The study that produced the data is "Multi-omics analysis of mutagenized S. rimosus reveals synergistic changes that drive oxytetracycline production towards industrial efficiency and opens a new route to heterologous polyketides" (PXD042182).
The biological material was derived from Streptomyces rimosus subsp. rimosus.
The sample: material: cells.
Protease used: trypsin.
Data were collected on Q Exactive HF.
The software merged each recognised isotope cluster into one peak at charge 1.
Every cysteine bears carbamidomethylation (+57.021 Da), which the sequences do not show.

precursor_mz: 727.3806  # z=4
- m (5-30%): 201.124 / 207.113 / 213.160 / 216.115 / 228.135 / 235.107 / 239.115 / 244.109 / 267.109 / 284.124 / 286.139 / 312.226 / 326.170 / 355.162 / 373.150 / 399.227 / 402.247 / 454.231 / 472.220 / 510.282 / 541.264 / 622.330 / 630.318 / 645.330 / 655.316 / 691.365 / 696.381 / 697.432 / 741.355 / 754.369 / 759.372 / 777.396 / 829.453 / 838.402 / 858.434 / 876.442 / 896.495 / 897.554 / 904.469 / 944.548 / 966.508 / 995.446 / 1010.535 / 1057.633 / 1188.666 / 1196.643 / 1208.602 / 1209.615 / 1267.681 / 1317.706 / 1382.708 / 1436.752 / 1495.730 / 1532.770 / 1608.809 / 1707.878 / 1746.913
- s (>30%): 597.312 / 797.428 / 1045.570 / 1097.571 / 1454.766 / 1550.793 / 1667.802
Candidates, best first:
1) SFAQELTVVGGAPVPADAVSNVTVSPTHR: 0.99
Intensity explained: 49%
Bonds covered: 16 of 28
Taxon: Streptomyces rimosus
Observed mass: 2905.493 Da
What each peak is:
201.124 internal TV
207.113 y(3)++
235.107 b(2)
239.115 internal TH
284.124 internal PAD
286.139 internal DAV
355.162 internal PADA
454.231 internal PADAV
510.282 y(4)
541.264 internal PADAVS
597.312 y(5)
696.381 y(6)
759.372 b(7)-H2O
797.428 y(7)
858.434 b(8)-H2O
876.442 b(8)
896.495 y(8)
966.508 y(20)++
1010.535 y(9)
1097.571 y(10)
1196.643 y(11)
1267.681 y(12)
1382.708 y(13)
1436.752 b(15)-NH3
1532.770 y(15)-H2O
1550.793 y(15)
1746.913 y(17)